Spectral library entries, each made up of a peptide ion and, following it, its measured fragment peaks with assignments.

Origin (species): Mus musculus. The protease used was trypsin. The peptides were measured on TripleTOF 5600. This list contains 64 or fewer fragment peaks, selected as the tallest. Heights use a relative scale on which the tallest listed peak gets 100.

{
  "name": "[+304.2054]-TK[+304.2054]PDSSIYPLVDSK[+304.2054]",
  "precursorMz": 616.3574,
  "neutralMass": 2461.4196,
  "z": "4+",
  "ions": [[110.068, 23], [136.073, 56, "imm Y"], [139.083, 26], [141.091, 48], [143.101, 39], [145.094, 13], [145.106, 31], [147.108, 33], [153.107, 13], [158.084, 14], [159.101, 23], [160.085, 100], [161.111, 17], [162.094, 29], [163.103, 21], [174.098, 15], [176.107, 14], [183.146, 36], [201.181, 96], [203.180, 43], [205.187, 26], [211.141, 35], [219.190, 61], [221.194, 25], [223.198, 16], [233.135, 19], [305.212, 40, "tag ion"], [321.201, 14], [323.220, 46], [374.227, 17], [388.241, 13], [420.232, 16], [434.259, 21], [451.313, 69, "y(1)"], [461.302, 15], [522.350, 39], [522.365, 13], [538.346, 58, "y(2)"], [538.367, 14], [547.316, 14], [569.329, 13, "b(5)^2"], [595.352, 13], [598.847, 14], [612.363, 19], [653.374, 68, "y(3)"], [668.895, 14], [736.928, 21], [746.431, 14], [752.447, 35, "y(4)"], [752.474, 17], [800.427, 13], [838.565, 37, "b(2)"], [863.471, 17], [864.519, 17], [926.488, 18], [962.560, 17, "y(6)"], [1050.635, 41, "b(4)"], [1206.691, 57, "b(6)-H2O"], [1224.697, 62, "b(6)"], [1309.777, 30, "a(7)"], [1309.828, 13], [1319.790, 22, "b(7)-H2O"], [1337.781, 63, "b(7)"], [1500.856, 60, "b(8)"]]
}
Probability correct: 0.99

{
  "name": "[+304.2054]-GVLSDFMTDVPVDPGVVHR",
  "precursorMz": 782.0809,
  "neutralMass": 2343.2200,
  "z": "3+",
  "ions": [[104.054, 7, "imm M"], [110.070, 7, "imm H"], [143.100, 5], [160.088, 5], [169.132, 10, "internal VP-CO"], [175.115, 9], [175.126, 5], [197.129, 6, "internal VP"], [201.187, 4], [219.198, 4], [254.147, 8], [295.152, 6, "y(2)-NH3"], [305.203, 6], [312.155, 9, "internal DVP"], [325.224, 6], [353.218, 4, "internal PGVV"], [362.229, 15, "b(1)"], [404.278, 8], [433.304, 9, "a(2)"], [461.289, 11], [461.307, 20, "b(2)"], [533.317, 9], [567.339, 7, "y(5)"], [574.380, 16, "b(3)"], [604.359, 5], [647.360, 4, "y(6)-NH3"], [647.380, 6], [650.338, 6], [661.364, 4], [661.387, 11], [661.414, 5, "b(4)"], [664.365, 20], [664.381, 5], [664.386, 100, "y(6)"], [664.409, 18], [664.434, 7], [760.460, 12], [762.395, 4, "y(7)-NH3"], [776.445, 47, "b(5)"], [777.427, 5], [779.410, 4, "y(7)"], [779.435, 4], [780.407, 4], [820.390, 4], [878.491, 4, "y(8)"], [878.517, 5], [879.486, 6], [895.525, 7, "a(6)"], [916.437, 5], [923.516, 26, "b(6)"], [924.486, 4], [960.571, 7], [975.546, 28, "y(9)"], [976.569, 6], [1054.553, 9, "b(7)"], [1084.534, 4], [1141.541, 14], [1142.579, 5], [1252.613, 4, "b(9)-H2O"], [1270.602, 16], [1270.635, 12, "b(9)"], [1271.662, 4], [1369.717, 5, "b(10)"], [1471.738, 4]]
}
Probability correct: 0.99

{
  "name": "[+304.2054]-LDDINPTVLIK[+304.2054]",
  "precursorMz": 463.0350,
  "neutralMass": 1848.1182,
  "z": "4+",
  "ions": [[129.102, 3], [130.086, 4], [136.077, 4], [141.101, 10], [143.103, 17], [145.099, 12], [145.110, 6], [147.107, 10], [161.111, 4], [163.109, 4], [165.116, 3], [171.113, 10, "internal PT-CO"], [181.097, 23, "internal PT-H2O"], [183.114, 3, "internal TV-H2O"], [188.152, 5], [195.078, 6], [199.108, 9, "internal PT"], [199.180, 5], [201.124, 8, "internal TV"], [201.182, 46], [203.182, 5], [205.191, 4], [212.107, 5], [215.122, 8], [219.194, 23], [221.196, 5], [231.060, 4, "internal DD"], [233.127, 4], [277.129, 3], [278.115, 6], [279.099, 3], [280.166, 8, "internal PTV-H2O"], [295.139, 12], [298.178, 7, "internal PTV"], [304.228, 4], [305.211, 20], [305.214, 16, "tag ion"], [346.214, 5], [376.204, 5], [383.267, 3], [390.298, 4, "a(1)"], [411.263, 5, "internal PTVL"], [418.296, 20, "b(1)"], [418.312, 4], [430.164, 3], [435.322, 4], [450.312, 5], [451.318, 66, "y(1)"], [458.187, 4, "internal DDIN"], [532.326, 3], [533.321, 26, "b(2)"], [564.397, 19, "y(2)"], [564.414, 14], [647.351, 5], [648.352, 100, "b(3)"], [677.486, 16, "y(3)"], [733.439, 6, "a(4)"], [761.434, 21, "b(4)"], [858.466, 4], [875.474, 46, "b(5)"], [875.522, 3], [1038.538, 4], [1055.551, 11], [1055.578, 5, "b(7)-H2O"]]
}
Probability correct: 0.99

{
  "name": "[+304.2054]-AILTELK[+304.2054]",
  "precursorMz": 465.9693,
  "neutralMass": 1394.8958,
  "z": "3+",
  "ions": [[102.057, 6], [110.069, 9], [129.102, 11], [136.076, 6], [141.091, 12], [141.105, 10], [143.102, 17], [145.099, 10], [145.109, 8], [147.111, 16], [153.109, 11], [159.094, 12], [159.105, 8], [160.088, 32], [162.095, 9], [163.113, 8], [171.058, 11], [175.118, 7], [183.150, 29], [185.125, 6], [197.129, 7], [201.182, 50], [201.199, 8], [203.103, 8], [203.185, 22], [205.189, 12], [211.143, 12], [215.119, 8], [219.194, 30], [221.192, 8], [233.133, 6], [304.221, 8], [305.209, 21, "tag ion"], [348.252, 9, "a(1)"], [376.248, 100, "b(1)"], [418.294, 12], [433.255, 8], [451.316, 67, "y(1)"], [451.346, 7], [452.279, 10], [461.332, 11, "a(2)"], [461.348, 7], [489.328, 56, "b(2)"], [520.330, 6], [531.380, 7], [552.360, 6], [564.398, 17, "y(2)"], [601.390, 6], [602.411, 14, "b(3)"], [649.380, 8], [685.447, 11, "b(4)-H2O"], [685.468, 9], [693.435, 8, "y(3)"], [700.404, 13], [799.490, 8], [832.515, 8, "b(5)"], [882.540, 17], [882.575, 7], [910.545, 24], [981.623, 8], [983.602, 7], [1009.617, 10], [1052.655, 9], [1080.660, 9]]
}
Probability correct: 0.99

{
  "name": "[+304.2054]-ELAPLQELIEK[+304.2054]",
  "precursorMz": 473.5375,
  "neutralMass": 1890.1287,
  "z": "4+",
  "ions": [[101.071, 5, "imm Q"], [102.054, 5, "imm E"], [129.101, 3], [139.087, 3], [141.094, 4], [143.102, 11], [145.098, 4], [145.109, 6], [147.109, 5], [149.117, 3], [159.090, 3], [183.149, 24, "internal PL-CO"], [188.154, 3], [201.183, 31], [203.183, 13], [205.189, 5], [211.143, 11, "internal PL"], [215.120, 3], [215.138, 4, "internal EL-CO"], [219.191, 15], [221.193, 5], [223.201, 3], [228.171, 6], [230.113, 3, "internal QE-CO"], [240.097, 6, "internal QE-H2O"], [241.083, 6], [242.149, 6, "internal LQ"], [243.134, 3, "internal EL"], [258.109, 15, "internal QE"], [258.144, 4], [298.159, 4], [304.227, 4], [305.209, 16, "tag ion"], [326.171, 3], [339.202, 23, "internal PLQ"], [339.213, 8], [344.166, 4], [353.182, 3, "internal LQE-H2O"], [354.161, 5], [371.193, 9, "internal LQE"], [406.257, 5, "a(1)"], [433.252, 4], [434.252, 100, "b(1)"], [440.248, 3], [451.220, 3], [451.314, 32, "y(1)"], [468.242, 24, "internal PLQE"], [519.341, 10, "a(2)"], [546.336, 4], [547.337, 73, "b(2)"], [553.334, 4], [562.329, 4], [562.351, 12, "y(2)-H2O"], [580.358, 33, "y(2)"], [581.324, 5, "internal PLQEL"], [590.379, 7, "a(3)"], [600.365, 5, "b(3)-H2O"], [617.373, 4], [618.374, 70, "b(3)"], [693.438, 10, "y(3)"], [715.425, 3, "b(4)"], [828.516, 11, "b(5)"], [935.571, 4, "y(5)"], [1085.630, 4]]
}
Probability correct: 0.99

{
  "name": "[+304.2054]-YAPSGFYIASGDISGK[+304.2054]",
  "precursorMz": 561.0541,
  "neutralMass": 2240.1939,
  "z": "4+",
  "ions": [[136.075, 100, "imm Y"], [139.086, 16], [141.096, 25], [143.101, 47], [145.059, 16], [145.105, 41], [147.110, 20], [149.117, 11], [157.094, 10], [158.083, 13], [159.103, 11], [160.087, 42], [162.095, 17], [163.110, 17], [166.097, 10], [171.057, 16], [183.113, 10], [188.106, 20], [198.087, 10], [199.112, 12], [201.123, 11], [201.182, 59], [203.184, 37], [205.188, 14], [219.192, 48], [221.198, 17], [227.141, 10], [249.164, 10], [255.086, 11], [260.088, 18, "internal SGD"], [277.149, 13], [305.210, 37], [305.213, 12, "tag ion"], [331.130, 16], [356.145, 14], [374.234, 23], [392.244, 24], [418.294, 40], [434.255, 10], [440.287, 33, "a(1)"], [451.313, 70, "y(1)"], [467.282, 10], [468.272, 85, "b(1)"], [508.338, 30, "y(2)"], [511.315, 21, "a(2)"], [521.308, 13, "b(2)-H2O"], [524.244, 11], [531.381, 15], [538.312, 13], [539.301, 52], [539.318, 66, "b(2)"], [550.369, 10], [552.354, 16], [595.375, 41, "y(3)"], [633.366, 11], [674.378, 11], [680.393, 16], [702.376, 20], [762.414, 10, "b(5)-H2O"], [780.415, 42, "b(5)"], [899.491, 21, "a(6)"], [927.483, 41, "b(6)"], [928.498, 10], [1090.557, 25, "b(7)"]]
}
Probability correct: 0.99